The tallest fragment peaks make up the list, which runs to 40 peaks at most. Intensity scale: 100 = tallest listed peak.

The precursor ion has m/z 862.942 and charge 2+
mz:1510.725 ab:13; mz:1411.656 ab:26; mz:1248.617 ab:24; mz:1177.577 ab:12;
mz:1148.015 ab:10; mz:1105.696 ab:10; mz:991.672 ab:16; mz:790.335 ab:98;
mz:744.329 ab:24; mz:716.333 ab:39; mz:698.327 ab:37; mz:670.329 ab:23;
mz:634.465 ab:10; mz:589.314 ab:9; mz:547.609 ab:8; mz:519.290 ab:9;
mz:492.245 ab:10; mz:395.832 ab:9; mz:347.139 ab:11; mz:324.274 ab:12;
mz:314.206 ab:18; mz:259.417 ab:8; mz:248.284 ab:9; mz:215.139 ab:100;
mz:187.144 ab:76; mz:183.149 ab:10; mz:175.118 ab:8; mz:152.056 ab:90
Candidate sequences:
#1 TIVYATDC[+57.0215]VLAELEK [90%]
Chemical formula: C76H125N17O26S
Calculated mass: 1723.8702 Da
Intensity explained: 38%
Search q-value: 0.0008
Protein match: PIN domain-containing protein (CELE_F30A10.9, Q93638)
Location: 97-111
Organism: Caenorhabditis elegans
Peak annotations:
ion	m/z
b2	215.139
a2	187.144
y12	1411.656
y11	1248.617
b3	314.206
y13	1510.725
y10	1177.577
y5	589.314

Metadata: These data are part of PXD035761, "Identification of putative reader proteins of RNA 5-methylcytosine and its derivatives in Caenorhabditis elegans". Taxonomy: Caenorhabditis elegans. Sample conditions: material: whole worm lysate, RNA bait pulldown; time: gravid adult; medium: NGM plates with E. coli HB101. Proteolysis was carried out with trypsin. Spectra from Q Exactive. Where isotope peaks gave a fragment's charge, it was converted to its singly charged m/z.